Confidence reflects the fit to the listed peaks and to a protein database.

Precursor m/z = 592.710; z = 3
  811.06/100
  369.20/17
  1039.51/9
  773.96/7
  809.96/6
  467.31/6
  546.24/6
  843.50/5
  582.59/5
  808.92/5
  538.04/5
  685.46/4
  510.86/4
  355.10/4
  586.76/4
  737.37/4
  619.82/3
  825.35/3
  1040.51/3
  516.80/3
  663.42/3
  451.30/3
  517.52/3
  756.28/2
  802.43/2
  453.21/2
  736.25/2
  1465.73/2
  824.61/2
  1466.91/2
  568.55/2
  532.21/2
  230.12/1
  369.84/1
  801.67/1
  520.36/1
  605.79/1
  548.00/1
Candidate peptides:
- [TMTpro]-K[TMTpro]PVSAFSK[TMTpro], probability 0.99
Formula: C64[13C]21H141N13[15N]6O20
Calculated mass: 1775.1127 Da
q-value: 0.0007
Protein's organism: Homo sapiens
Order not fixed by the main ion series: P2-V3
Fragment matches: 369.20: b1++ | 451.30: y1 | 467.31: b3++ | 510.86: b4++ | 546.24: b5++ | 586.76: prec-H2O+++ | 619.82: b6++ | 663.42: b7++ | 685.46: y3 | 737.37: b1 | 756.28: y4 | 825.35: y5-H2O | 843.50: y5 | 1039.51: y7 | 1040.51: y7 M+1

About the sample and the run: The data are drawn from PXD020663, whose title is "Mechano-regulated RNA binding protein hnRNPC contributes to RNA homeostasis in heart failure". This one is from Homo sapiens. Proteins were cut into peptides with trypsin. Data were collected with CID fragmentation on Orbitrap Fusion Lumos. The fragment scans are low resolution (about ±0.5 m/z).